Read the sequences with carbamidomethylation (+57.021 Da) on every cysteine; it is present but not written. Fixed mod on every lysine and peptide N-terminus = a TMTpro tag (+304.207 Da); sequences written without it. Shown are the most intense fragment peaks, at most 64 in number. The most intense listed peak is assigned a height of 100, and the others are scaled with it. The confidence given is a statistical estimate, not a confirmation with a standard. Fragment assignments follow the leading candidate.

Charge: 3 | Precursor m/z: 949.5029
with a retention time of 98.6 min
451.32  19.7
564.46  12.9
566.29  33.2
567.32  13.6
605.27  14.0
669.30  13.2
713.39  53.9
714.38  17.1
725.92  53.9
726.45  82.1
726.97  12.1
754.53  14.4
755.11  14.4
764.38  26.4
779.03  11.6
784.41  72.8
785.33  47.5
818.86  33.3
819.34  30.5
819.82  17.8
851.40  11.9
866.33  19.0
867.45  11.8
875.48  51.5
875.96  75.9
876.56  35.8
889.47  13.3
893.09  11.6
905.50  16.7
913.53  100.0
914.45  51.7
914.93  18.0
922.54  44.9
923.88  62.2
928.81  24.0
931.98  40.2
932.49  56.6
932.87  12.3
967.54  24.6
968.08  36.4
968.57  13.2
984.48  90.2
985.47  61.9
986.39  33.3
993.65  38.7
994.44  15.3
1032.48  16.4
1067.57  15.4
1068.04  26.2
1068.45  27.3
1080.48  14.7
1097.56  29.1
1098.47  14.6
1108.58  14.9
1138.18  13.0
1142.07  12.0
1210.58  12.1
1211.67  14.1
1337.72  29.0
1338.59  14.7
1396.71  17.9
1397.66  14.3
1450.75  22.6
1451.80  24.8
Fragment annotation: y1+ = 451.32, y2+ = 566.29, y3+ = 713.39, y4+ = 784.41, y5+ = 913.53, y6+ = 984.48, y7+ = 1097.56, y8+ = 1210.58, y10+ = 1396.71, y19++ = 1142.07, b3+ = 564.46, b5+ = 764.38, b6+ = 851.40, b7+ = 922.54, b8+ = 993.65, b9+ = 1108.58, b11+ = 1337.72, b11++ = 669.30, b12+ = 1450.75, b12++ = 725.92, b13++ = 754.53, b14++ = 818.86, b15++ = 875.96, b16++ = 932.49, b19++ = 1068.04, b17++ or y6-NH3+ = 967.54, y2+ M+1 = 567.32, y3+ M+1 = 714.38, y4+ M+1 = 785.33, y5+ M+1 = 914.45, y6+ M+1 = 985.47, y7+ M+1 = 1098.47, b11+ M+1 = 1338.59, y10+ M+1 = 1397.66, b12+ M+1 = 1451.80
ID: STASISAADTQIGELIAEAM[Oxidation]DK
Conf.: 99%
Modified residues: oxidation on M20
Calculated monoisotopic mass: 2845.4876 Da
Error: -0.3 ppm
Share of listed intensity explained: 63%
Backbone bonds with an ion: 17 of 21
Measured neutral mass: 2845.487 Da
Residues whose order the peaks leave open: S1-A3, S4-I5, T10-Q11

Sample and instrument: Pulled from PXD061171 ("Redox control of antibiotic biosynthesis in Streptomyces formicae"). The sample was prepared from Streptomyces formicae. Experimental condition: material: whole-cell biomass; medium: SFM agar; time: 5 days growth. Peptides were generated by digestion with trypsin. Data were collected with CID fragmentation on Orbitrap Eclipse. MS2 resolution: low (0.5 m/z tolerance).